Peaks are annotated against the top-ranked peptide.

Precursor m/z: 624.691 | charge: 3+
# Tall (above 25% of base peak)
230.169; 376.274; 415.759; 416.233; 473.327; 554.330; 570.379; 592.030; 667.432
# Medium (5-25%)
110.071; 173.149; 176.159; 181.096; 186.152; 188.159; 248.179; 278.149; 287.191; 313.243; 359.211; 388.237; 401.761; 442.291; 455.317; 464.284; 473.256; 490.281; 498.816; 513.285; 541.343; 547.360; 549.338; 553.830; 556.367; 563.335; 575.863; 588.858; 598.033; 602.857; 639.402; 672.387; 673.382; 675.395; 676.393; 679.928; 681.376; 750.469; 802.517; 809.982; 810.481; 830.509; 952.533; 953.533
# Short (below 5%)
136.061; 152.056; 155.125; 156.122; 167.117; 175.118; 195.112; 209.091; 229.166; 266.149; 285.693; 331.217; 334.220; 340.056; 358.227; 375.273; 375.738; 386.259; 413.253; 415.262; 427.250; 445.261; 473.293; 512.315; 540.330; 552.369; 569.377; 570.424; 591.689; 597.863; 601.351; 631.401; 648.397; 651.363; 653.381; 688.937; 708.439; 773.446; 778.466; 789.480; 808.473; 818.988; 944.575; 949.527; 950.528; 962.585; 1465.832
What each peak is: 376.274 (y1+ +K[+229.1629]); 473.327 (y2+ +P); 570.379 (y3+ +P); 285.693 (y3++); 667.432 (y4+ +P); 334.220 (y4++); 359.211 (b1+ +[+229.1629]-E); 416.233 (b2+ +G); 473.256 (b3+ +G); 830.509 (b4+ +K[+229.1629]); 415.759 (b4++); 464.284 (b5++ +P); 455.317 (y2-H2O+); 552.369 (y3-H2O+); 750.469 (y5-H3PO4+); 375.738 (y5-H3PO4++); 944.575 (y7-H3PO4+); 679.928 (y9-H3PO4++); 708.439 (y10-H3PO4++); 554.330 (b7-H3PO4++); 602.857 (b8-H3PO4++); 331.217 (a1+); 388.237 (a2+); 445.261 (a3+); 802.517 (a4+); 592.030 (precursor-H3PO4+++); 167.117 (internal PP-CO); 195.112 (internal PP); 230.169 (intact tag)
Suggested sequence: [+229.1629]-EGGK[+229.1629]PPT[+79.9663]PPPK[+229.1629]
Posterior probability: 99%
Also possible: nothing close
Elemental formula: C74[13C]12H142N16[15N]3O24P
Monoisotopic mass: 1871.0526 Da
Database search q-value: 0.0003
Taxon: Homo sapiens
Measured neutral mass: 1871.051 Da

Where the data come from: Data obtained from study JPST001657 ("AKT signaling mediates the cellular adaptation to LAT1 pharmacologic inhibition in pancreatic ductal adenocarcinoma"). The sample was obtained from Homo sapiens. enzyme=trypsin. Mass spectrometer: Q Exactive.